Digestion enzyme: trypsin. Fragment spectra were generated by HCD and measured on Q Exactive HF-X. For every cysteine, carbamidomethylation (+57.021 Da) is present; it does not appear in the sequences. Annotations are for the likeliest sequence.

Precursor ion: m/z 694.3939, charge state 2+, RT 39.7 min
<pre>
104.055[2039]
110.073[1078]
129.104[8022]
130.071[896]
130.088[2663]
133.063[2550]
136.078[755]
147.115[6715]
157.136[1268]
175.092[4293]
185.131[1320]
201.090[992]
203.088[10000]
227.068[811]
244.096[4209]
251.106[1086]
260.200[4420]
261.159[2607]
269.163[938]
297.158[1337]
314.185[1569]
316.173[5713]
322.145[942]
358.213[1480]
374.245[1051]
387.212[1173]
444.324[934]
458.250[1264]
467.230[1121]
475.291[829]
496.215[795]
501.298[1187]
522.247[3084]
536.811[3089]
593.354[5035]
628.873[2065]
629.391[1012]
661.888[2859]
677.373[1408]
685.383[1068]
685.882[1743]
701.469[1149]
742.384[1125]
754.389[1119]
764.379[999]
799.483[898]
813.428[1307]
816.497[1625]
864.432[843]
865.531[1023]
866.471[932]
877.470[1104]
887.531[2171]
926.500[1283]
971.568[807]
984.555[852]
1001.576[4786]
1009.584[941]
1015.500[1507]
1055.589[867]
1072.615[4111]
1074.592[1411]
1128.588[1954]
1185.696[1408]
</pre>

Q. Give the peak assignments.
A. 147.115 y1 +K; 260.200 y2 +L; 444.324 y4 +AI; 701.469 y6 +KE; 816.497 y7 +D; 887.531 y8 +A; 1001.576 y9 +N; 1072.615 y10 +A; 536.811 y10++; 1185.696 y11 +L; 593.354 y11++; 628.873 y12++ +A; 203.088 b2 +MA; 316.173 b3 +L; 387.212 b4 +A; 1015.500 b10; 1128.588 b11 +I; 129.104 y1-H2O; 130.088 y1-NH3; 984.555 y9-NH3; 1055.589 y10-NH3; 175.092 a2; 685.383 parent-H2O++; 685.882 parent-NH3++; 157.136 int(AL-CO); 185.131 int(AL); 201.090 int(EA); 104.055 immonium M

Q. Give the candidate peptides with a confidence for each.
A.
1. MALANADKEAILK [99%]
Likely also present: KANPVILEPMM[Oxidation]K (2+), giving 314.185 b3; 522.247 y4; 764.379 y6; 865.531 b8; 877.470 y7